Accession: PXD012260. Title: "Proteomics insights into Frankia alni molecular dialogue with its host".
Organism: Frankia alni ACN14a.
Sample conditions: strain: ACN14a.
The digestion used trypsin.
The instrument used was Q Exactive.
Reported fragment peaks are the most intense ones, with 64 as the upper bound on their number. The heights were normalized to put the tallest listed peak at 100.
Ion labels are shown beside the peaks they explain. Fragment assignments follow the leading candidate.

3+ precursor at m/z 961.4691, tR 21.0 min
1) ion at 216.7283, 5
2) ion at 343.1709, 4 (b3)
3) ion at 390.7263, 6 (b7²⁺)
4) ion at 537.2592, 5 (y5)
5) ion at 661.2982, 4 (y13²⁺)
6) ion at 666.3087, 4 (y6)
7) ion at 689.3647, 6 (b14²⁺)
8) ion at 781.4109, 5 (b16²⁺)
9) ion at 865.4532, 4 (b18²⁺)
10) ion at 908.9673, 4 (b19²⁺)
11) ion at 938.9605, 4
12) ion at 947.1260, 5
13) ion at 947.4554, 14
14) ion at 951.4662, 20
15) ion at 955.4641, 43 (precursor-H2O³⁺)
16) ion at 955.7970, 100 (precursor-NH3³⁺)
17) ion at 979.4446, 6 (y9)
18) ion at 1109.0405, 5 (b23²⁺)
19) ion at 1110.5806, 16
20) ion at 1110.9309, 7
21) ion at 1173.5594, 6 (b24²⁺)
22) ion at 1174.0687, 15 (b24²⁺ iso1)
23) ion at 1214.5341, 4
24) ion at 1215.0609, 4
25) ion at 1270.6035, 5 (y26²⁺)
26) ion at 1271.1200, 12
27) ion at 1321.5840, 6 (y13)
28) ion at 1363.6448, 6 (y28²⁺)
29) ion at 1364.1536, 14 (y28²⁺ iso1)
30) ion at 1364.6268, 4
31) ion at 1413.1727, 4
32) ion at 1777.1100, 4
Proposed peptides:
* RGELPARPAPSASSPSPASSPSEESSTSR (confidence 90%)
Chemical formula: C117H192N38O47
Monoisotopic mass: 2881.3802 Da
Error: +1.8 ppm
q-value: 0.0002
Source protein: NmrA-like domain-containing protein (FRAAL5520, Q0REF7)
Position in protein: 32-60
Species: Frankia alni